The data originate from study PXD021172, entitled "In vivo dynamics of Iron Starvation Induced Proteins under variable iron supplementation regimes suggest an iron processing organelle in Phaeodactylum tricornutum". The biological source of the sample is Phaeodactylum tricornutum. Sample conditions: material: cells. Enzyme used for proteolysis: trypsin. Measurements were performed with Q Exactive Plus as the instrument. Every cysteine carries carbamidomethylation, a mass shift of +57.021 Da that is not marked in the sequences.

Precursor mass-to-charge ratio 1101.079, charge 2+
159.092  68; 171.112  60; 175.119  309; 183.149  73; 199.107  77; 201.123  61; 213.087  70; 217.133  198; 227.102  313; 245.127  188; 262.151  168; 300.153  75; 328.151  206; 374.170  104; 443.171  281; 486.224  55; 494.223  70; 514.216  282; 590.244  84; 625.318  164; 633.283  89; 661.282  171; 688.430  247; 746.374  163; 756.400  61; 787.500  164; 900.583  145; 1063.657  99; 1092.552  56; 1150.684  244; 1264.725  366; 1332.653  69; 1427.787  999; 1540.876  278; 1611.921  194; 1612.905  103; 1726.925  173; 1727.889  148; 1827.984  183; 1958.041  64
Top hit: FPETDAIYNSYLVSLLISR
How sure: 0.99
Elemental formula: C102H157N23O31
Theoretical neutral mass: 2200.1416 Da
Matched intensity: 79%
Bonds covered: 14 of 18
Protein's organism: Phaeodactylum tricornutum
Precursor neutral mass: 2200.143 Da
Assignments:
159.092  68 <unassigned>; 171.112  60 <unassigned>; 175.119  309 <y1>; 183.149  73 <unassigned>; 199.107  77 <internal PE-CO>; 201.123  61 <internal SL>; 213.087  70 <unassigned>; 217.133  198 <a2>; 227.102  313 <internal PE>; 245.127  188 <b2>; 262.151  168 <y2>; 300.153  75 <internal DAI>; 328.151  206 <internal PET>; 374.170  104 <b3>; 443.171  281 <unassigned>; 486.224  55 <unassigned>; 494.223  70 <unassigned>; 514.216  282 <internal PETDA>; 590.244  84 <b5>; 625.318  164 <unassigned>; 633.283  89 <a6>; 661.282  171 <b6>; 688.430  247 <y6>; 746.374  163 <unassigned>; 756.400  61 <unassigned>; 787.500  164 <y7>; 900.583  145 <y8>; 1063.657  99 <y9>; 1092.552  56 <precursor-NH3^2>; 1150.684  244 <y10>; 1264.725  366 <y11>; 1332.653  69 <unassigned>; 1427.787  999 <y12>; 1540.876  278 <y13>; 1611.921  194 <y14>; 1612.905  103 <unassigned>; 1726.925  173 <y15>; 1727.889  148 <unassigned>; 1827.984  183 <y16>; 1958.041  64 <unassigned>